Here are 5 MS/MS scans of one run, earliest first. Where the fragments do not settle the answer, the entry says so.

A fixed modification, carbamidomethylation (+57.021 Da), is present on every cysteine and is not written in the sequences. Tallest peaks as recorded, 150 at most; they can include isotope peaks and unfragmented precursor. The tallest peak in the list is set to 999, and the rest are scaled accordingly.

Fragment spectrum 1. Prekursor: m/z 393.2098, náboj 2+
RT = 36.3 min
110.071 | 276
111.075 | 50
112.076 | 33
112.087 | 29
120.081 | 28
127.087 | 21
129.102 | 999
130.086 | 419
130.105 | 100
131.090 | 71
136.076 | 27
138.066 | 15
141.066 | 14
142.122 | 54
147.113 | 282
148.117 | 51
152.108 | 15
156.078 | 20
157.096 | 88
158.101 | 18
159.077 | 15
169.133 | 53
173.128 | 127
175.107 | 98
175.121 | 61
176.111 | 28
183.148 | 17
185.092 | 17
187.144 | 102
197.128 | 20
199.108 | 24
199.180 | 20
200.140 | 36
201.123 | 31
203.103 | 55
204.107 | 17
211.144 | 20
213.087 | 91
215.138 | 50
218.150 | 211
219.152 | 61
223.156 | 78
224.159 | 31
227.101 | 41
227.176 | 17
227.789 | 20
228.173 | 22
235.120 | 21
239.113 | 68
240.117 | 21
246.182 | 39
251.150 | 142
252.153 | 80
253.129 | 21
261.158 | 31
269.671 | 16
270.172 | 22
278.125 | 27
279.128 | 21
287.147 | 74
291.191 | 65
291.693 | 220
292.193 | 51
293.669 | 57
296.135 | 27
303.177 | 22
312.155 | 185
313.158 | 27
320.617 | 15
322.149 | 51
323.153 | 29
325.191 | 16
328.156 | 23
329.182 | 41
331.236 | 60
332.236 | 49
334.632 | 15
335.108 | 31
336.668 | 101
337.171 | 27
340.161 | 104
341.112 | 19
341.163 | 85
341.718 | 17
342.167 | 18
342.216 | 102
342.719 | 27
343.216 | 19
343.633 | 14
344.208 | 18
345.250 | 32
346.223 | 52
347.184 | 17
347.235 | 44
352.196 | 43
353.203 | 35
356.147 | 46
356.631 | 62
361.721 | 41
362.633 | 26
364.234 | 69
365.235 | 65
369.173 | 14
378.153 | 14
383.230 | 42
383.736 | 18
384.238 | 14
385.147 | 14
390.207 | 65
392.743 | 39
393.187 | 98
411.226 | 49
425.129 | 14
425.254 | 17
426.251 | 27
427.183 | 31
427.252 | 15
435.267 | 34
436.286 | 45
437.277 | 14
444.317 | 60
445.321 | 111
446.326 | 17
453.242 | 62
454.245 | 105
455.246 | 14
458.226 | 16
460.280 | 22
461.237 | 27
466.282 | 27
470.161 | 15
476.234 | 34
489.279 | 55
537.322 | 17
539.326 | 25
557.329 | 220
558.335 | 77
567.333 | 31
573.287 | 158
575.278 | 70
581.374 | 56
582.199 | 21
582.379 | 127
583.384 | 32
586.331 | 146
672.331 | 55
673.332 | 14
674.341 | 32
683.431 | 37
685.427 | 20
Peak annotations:
m/z 147.113: y1
m/z 261.158: y3
m/z 461.237: y5
m/z 575.278: y6
m/z 672.331: y7
m/z 336.668: y7++
m/z 211.144: b2
m/z 325.191: b3
m/z 129.102: y1-H2O
m/z 130.086: y1-NH3
m/z 328.156: y7-NH3++
m/z 183.148: a2
m/z 130.105: y1-H2O 13C
m/z 131.090: y1-NH3 13C
m/z 148.117: y1 13C
m/z 337.171: y7++ 13C
m/z 673.332: y7 13C
Leading candidate: LPNAEGGK [more likely than not]
Probable second peptide in the scan: TTHLIAK (2+), giving b2 203.103, y2 218.150, y3 331.236, b3 340.161, y4 444.317, y5 581.374

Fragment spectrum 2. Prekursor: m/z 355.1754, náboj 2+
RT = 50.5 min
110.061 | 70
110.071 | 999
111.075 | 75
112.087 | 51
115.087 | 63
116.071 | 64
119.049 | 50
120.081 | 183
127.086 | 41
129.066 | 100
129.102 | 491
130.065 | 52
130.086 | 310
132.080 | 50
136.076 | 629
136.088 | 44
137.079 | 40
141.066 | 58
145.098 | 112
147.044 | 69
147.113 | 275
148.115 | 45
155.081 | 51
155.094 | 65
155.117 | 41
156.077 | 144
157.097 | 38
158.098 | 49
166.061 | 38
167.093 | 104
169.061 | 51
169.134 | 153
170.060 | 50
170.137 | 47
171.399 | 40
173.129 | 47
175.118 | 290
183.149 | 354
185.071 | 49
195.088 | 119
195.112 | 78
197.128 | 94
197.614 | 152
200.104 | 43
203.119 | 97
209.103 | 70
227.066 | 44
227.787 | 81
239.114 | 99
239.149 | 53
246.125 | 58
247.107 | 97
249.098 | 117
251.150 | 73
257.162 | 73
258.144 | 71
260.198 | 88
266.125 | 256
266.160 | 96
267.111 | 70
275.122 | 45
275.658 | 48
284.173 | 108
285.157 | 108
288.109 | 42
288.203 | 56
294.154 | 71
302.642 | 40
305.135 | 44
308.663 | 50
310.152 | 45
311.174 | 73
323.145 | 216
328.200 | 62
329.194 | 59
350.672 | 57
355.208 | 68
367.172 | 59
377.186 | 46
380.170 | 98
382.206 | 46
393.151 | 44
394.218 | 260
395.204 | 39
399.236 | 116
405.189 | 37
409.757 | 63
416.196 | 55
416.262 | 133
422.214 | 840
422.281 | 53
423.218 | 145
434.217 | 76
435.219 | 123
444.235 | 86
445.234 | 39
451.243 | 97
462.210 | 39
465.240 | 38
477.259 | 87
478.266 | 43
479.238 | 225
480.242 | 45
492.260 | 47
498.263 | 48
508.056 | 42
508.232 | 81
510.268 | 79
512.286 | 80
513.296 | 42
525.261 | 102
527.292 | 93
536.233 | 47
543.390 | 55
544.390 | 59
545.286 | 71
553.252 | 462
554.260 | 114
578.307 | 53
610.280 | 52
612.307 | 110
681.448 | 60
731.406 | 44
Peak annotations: none
Leading candidate: not identified

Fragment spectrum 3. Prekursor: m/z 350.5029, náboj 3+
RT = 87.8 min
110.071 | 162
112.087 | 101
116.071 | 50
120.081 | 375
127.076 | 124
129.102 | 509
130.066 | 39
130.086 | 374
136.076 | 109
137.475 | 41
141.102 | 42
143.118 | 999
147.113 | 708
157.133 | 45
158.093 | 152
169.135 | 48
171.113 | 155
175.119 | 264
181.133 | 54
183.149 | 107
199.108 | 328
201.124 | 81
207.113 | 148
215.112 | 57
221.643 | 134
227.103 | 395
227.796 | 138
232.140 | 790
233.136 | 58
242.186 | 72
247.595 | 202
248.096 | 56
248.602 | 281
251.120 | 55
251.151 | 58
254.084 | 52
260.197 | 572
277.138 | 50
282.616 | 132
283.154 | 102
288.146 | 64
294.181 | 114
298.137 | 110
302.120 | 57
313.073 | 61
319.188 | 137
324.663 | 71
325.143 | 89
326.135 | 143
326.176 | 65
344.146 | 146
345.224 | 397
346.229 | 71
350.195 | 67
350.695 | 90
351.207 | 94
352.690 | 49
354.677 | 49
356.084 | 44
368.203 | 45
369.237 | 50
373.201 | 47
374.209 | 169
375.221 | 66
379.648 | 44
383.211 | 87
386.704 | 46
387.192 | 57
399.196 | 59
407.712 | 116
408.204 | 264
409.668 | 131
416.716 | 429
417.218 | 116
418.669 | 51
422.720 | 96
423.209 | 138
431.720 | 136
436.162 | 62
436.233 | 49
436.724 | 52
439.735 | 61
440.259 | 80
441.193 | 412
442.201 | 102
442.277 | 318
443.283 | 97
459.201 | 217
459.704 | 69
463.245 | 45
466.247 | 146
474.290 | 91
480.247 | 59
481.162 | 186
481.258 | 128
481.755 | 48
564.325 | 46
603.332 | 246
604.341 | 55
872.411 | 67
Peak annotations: none
Leading candidate: unknown

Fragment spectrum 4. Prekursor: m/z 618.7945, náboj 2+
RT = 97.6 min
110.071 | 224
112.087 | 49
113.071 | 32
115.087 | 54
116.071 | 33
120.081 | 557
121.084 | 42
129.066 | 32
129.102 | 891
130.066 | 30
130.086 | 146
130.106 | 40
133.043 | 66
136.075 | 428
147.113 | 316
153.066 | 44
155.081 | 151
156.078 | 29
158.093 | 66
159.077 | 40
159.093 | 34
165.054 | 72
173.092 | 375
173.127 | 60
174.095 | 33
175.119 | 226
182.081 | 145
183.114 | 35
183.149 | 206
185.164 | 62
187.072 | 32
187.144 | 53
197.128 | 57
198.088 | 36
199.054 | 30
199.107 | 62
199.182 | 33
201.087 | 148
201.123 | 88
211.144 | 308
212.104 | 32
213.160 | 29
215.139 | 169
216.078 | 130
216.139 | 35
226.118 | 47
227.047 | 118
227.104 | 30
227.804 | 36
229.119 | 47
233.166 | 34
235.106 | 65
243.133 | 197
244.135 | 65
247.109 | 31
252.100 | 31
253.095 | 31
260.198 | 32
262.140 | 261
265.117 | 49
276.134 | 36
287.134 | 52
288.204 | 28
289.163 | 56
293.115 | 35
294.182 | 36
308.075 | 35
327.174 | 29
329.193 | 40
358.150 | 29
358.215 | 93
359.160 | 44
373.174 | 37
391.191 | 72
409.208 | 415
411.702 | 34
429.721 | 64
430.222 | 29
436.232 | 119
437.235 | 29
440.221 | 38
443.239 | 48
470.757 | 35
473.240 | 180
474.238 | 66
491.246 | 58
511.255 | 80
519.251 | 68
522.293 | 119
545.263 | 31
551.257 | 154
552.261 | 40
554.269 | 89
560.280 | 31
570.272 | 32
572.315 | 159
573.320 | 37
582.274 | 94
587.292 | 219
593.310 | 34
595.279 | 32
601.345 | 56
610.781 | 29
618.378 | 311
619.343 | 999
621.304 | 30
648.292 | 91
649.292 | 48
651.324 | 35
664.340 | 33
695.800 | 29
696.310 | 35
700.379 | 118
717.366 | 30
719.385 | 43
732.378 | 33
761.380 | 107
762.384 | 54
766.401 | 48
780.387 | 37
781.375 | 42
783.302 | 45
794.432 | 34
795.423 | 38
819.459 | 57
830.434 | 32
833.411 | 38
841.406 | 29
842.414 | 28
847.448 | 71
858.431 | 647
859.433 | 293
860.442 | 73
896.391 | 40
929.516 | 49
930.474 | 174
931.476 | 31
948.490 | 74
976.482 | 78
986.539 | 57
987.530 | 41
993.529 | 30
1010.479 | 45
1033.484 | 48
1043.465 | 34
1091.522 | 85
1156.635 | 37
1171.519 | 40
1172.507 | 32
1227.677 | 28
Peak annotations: none
Leading candidate: no confident match

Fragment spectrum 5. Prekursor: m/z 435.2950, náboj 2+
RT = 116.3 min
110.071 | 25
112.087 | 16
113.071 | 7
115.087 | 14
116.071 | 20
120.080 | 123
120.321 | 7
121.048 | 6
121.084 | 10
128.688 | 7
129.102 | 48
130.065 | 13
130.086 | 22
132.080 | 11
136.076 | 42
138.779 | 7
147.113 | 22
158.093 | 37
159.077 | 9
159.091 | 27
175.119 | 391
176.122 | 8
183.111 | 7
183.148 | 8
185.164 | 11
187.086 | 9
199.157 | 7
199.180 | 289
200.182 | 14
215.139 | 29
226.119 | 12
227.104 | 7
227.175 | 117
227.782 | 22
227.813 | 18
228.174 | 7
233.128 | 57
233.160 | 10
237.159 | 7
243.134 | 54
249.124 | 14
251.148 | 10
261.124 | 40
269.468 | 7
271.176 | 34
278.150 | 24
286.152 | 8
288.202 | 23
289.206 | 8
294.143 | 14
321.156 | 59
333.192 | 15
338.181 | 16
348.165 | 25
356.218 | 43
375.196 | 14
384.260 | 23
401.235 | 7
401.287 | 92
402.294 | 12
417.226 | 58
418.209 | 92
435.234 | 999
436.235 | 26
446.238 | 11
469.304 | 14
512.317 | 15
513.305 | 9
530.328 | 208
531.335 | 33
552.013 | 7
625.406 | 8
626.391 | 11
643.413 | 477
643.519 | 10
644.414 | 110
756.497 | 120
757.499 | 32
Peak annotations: none
Leading candidate: unknown

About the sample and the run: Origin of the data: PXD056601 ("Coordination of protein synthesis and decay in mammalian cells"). Species of origin: Mus musculus. Protease for the digest: trypsin. Recorded with HCD fragmentation (instrument: Orbitrap Exploris 480).